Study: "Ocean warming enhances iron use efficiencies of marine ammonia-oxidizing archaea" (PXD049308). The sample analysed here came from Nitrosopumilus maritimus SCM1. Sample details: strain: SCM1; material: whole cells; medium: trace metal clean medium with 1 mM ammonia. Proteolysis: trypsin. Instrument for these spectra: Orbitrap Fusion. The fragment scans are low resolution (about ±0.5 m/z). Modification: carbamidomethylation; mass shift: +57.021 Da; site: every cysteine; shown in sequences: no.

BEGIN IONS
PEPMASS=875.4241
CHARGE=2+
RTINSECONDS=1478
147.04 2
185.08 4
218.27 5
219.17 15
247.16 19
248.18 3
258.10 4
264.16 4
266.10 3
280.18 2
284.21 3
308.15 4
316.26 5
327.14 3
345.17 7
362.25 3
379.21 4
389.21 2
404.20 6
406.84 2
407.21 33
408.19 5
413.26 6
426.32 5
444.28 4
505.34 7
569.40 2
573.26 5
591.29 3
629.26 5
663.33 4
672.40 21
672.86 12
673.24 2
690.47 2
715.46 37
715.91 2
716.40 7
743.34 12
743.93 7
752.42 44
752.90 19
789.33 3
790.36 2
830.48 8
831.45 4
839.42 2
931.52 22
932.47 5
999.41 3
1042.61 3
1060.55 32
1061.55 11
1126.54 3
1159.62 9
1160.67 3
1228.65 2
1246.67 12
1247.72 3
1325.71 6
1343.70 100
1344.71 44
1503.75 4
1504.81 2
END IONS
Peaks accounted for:
147.04,y1 +K
218.27,y2 +A
404.20,y4 +GE
505.34,y5 +T
715.46,y7 +PI
830.48,y8 +D
931.52,y9 +T
1060.55,y10 +E
1159.62,y11 +V
1246.67,y12 +S
1343.70,y13 +P
1503.75,y14 +C
752.42,y14++
247.16,b2 +VF
407.21,b3 +C
591.29,b5 +PS
690.47,b6 +V
1042.61,y10-H2O
1228.65,y12-H2O
1325.71,y13-H2O
743.34,y14-H2O++
389.21,b3-H2O
573.26,b5-H2O
219.17,a2
379.21,a3
672.40,b6-H2O or y13++
408.19,b3 M+1
831.45,y8 M+1
932.47,y9 M+1
1061.55,y10 M+1
1160.67,y11 M+1
1247.72,y12 M+1
1344.71,y13 M+1
Leading candidate: VFCPSVETDPITGEAK, confident
Modified residues: only the fixed ones | Calculated mass: 1748.8291 Da | Precursor mass error: +2.6 ppm | Explained intensity: 78% | Backbone bonds with an ion: 12 of 15 | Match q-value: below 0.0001 | Source protein: Radical SAM domain protein (Nmar_0336, A9A448) | Residues: 43-58 | Neutral mass: 1748.834 Da